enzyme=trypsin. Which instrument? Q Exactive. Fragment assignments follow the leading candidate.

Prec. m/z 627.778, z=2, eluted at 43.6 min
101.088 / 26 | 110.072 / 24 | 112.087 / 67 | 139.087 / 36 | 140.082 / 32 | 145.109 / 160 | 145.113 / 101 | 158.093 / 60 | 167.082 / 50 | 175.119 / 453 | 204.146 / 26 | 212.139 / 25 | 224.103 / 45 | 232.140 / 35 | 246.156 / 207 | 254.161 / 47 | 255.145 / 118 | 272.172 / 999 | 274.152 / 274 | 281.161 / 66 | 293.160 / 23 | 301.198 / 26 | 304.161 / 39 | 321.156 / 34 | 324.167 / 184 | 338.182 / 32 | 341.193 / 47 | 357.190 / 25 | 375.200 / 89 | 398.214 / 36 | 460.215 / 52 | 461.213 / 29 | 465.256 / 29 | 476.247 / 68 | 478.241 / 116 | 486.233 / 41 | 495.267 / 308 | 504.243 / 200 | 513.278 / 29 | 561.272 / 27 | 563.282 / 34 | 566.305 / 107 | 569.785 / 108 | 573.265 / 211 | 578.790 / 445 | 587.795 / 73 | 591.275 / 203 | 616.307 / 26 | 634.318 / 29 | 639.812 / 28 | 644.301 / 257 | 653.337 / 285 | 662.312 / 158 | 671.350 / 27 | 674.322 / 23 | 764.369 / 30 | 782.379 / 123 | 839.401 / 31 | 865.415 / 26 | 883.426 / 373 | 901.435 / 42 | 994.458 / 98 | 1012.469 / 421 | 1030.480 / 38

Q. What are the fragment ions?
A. 112.087: immonium R-NH3, 145.109: tag ion, 158.093: y1-NH3, 175.119: y1, 246.156: a1, 254.161: y2-H2O, 255.145: y2-NH3, 272.172: y2, 274.152: b1, 341.193: y3-H3PO4, 357.190: b2-H2O, 375.200: b2, 398.214: y4-H3PO4, 476.247: a3, 486.233: b3-H2O, 495.267: y5-H3PO4, 504.243: b3, 563.282: a4, 566.305: y6-H3PO4, 573.265: b4-H2O, 578.790: precursor-H3PO4++, 591.275: b4, 634.318: a5, 644.301: b5-H2O, 653.337: y7-H3PO4, 662.312: b5, 782.379: y8-H3PO4, 883.426: y9-H3PO4

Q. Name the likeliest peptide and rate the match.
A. [+144.1021]-ETESAPGS[+79.9663]PR
Match probability: 0.99
Other contenders: none

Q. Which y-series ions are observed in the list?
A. y1 and y2.

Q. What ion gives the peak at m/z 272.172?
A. m/z 272.172 represents y2, namely the last 2 residues (PR), charge 1+.

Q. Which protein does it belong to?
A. La-related protein 1 (Larp1, Q6ZQ58), residues 491 to 500.

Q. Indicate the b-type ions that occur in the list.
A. b1, b2, b3, b4 and b5.